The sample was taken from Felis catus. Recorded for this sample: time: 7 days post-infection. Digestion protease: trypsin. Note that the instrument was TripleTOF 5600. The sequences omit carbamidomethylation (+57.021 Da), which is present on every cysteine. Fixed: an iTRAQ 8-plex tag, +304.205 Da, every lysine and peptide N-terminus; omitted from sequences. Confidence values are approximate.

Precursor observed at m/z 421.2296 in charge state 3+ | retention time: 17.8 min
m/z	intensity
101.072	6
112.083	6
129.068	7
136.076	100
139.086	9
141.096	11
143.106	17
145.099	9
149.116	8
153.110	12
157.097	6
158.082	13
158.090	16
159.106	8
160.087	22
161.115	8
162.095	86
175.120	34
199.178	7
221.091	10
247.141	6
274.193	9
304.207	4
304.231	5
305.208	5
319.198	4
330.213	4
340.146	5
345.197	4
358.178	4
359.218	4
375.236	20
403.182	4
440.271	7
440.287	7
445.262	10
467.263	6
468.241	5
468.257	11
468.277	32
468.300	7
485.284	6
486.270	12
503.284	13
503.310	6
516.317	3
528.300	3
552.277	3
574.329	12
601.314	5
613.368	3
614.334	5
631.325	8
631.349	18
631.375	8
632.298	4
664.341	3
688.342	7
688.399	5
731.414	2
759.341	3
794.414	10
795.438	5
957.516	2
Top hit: YYGAQTVR
Certainty: 0.99
PTMs: only the fixed ones
Chemical formula: C50[13C]7H88N15[15N]O16
Calculated monoisotopic mass: 1260.6769 Da
Precursor error: -7.9 ppm
Bonds covered: 7 of 7
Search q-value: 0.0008
Protein: Fumarate hydratase, mitochondrial (FH, A0ABI7WHS5)
Position in protein: 89-96
Residues whose order the peaks leave open: none
Peaks accounted for: {"175.120": "y1", "274.193": "y2", "375.236": "y3", "503.284": "y4", "574.329": "y5", "794.414": "y7", "468.277": "b1", "631.349": "b2", "158.090": "y1-NH3", "485.284": "y4-H2O", "486.270": "y4-NH3", "614.334": "y6-NH3", "440.287": "a1", "221.091": "YG internal", "101.072": "imm. Q", "136.076": "imm. Y"}